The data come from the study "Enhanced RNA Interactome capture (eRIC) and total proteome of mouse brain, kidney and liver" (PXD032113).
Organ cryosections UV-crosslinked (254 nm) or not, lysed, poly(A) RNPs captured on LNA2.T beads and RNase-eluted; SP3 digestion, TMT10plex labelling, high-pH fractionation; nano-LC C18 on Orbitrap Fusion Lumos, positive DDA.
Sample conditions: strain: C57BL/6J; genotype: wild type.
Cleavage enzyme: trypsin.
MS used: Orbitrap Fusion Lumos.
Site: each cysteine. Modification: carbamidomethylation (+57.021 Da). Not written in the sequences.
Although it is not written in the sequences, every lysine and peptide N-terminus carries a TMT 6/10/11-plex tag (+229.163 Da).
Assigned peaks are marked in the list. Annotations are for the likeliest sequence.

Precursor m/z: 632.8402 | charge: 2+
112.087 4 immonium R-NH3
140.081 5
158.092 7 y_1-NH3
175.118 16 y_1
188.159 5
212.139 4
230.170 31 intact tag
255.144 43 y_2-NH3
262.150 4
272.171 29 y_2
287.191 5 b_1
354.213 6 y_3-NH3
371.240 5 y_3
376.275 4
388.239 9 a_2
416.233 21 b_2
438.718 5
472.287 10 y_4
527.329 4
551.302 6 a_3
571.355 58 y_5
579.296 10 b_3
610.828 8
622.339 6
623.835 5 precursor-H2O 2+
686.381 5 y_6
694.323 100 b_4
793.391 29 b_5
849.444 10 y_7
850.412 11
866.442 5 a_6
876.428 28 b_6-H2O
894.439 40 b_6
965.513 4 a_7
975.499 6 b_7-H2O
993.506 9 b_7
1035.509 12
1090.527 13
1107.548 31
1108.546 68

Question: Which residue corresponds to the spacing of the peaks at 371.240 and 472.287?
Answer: Difference 101.047, in line with threonine (T) (residue mass 101.048).

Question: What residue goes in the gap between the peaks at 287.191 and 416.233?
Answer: Subtraction gives 129.042, which matches the residue mass of glutamate (E) (129.043).

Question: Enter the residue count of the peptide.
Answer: Length: 9 residues.

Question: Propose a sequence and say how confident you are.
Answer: GEYDVTVPR (very high)

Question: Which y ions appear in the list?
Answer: y1, y2, y3, y4, y5, y6 and y7.

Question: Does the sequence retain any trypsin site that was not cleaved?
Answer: No, none.

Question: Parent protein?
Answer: AHNAK nucleoprotein (Ahnak, E9Q616), residues 833 to 841.